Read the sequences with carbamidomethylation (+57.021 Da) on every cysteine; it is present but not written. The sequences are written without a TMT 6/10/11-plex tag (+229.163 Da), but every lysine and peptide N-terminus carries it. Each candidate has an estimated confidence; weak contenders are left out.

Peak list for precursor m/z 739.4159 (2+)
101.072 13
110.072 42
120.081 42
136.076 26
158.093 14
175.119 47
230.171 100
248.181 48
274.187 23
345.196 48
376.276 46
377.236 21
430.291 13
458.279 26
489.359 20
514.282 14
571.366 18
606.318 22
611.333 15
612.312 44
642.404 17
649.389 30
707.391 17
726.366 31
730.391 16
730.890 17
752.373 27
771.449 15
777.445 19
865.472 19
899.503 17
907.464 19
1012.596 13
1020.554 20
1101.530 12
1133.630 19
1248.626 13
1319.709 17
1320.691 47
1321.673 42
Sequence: DLLAEQLYAGR
Certainty: 99%
Lower-ranked matches: none found
Modifications: only the fixed ones; Formula: C63[13C]4H109N16[15N]O20; Calculated mass: 1476.8139 Da; Precursor error: +2.2 ppm; Backbone bonds with an ion: 8 of 10; Residues the ladder does not order: Y8-G10
Ion assignments: whole tag at 230.171; b1 at 345.196; y1 at 175.119; immonium Y at 136.076; b2 at 458.279; y9 at 1020.554; y8 at 907.464; y10 at 1133.630; b3 at 571.366; b4 at 642.404; b6 at 899.503; y6 at 707.391; prec-NH3^2 at 730.890; b5 at 771.449; y1-NH3 at 158.093; b7 at 1012.596; immonium Q at 101.072; a2 at 430.291

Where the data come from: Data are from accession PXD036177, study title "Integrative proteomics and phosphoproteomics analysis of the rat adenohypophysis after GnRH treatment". Source species: Rattus norvegicus. Experimental condition: material: adenohypophysis; multiplexed conditions: negative control and GnRH (gonadorelin) treated. Peptides were generated by digestion with trypsin. The instrument was Q Exactive HF, and the fragmentation method was HCD.